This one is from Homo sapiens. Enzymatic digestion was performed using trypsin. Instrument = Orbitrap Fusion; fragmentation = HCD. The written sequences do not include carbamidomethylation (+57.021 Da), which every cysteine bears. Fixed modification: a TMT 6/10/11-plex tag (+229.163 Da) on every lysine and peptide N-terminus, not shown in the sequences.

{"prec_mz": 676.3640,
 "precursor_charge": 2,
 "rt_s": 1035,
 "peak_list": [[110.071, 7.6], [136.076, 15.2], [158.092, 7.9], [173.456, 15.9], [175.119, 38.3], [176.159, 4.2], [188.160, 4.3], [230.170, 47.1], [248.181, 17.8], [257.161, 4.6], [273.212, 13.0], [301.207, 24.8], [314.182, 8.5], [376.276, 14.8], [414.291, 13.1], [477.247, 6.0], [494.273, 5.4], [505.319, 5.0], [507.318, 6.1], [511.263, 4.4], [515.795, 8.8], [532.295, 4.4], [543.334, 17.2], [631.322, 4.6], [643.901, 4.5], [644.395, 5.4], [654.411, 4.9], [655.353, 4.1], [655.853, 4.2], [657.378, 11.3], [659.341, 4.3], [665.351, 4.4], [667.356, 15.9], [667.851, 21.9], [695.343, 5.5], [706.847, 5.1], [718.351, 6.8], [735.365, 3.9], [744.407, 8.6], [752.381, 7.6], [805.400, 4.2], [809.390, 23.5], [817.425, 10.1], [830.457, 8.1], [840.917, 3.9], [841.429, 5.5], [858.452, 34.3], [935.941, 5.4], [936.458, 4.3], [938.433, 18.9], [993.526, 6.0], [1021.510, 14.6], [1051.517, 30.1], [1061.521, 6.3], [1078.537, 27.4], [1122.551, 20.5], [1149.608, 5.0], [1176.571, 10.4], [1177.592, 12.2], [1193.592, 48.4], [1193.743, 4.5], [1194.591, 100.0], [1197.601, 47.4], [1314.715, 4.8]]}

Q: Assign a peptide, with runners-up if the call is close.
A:
#1 ALENSNYGVR 0.99

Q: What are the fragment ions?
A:
175.119	y1+
494.273	y4+
695.343	y6+
809.390	y7+
938.433	y8+
1051.517	y9+
301.207	b1+
414.291	b2+
543.334	b3+
657.378	b4+
744.407	b5+
858.452	b6+
1021.510	b7+
1078.537	b8+
158.092	y1-NH3+
257.161	y2-NH3+
314.182	y3-NH3+
477.247	y4-NH3+
841.429	b6-NH3+
273.212	a1+
830.457	a6+
993.526	a7+
667.356	precursor-H2O++
667.851	precursor-NH3++
136.076	Imm-Y
230.170	intact tag

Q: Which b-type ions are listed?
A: b1, b2, b3, b4, b5, b6, b7 and b8.

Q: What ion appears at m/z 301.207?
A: The ion b1+ accounts for m/z 301.207: the first residue (A), charge 1+.

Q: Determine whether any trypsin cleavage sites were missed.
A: No, none.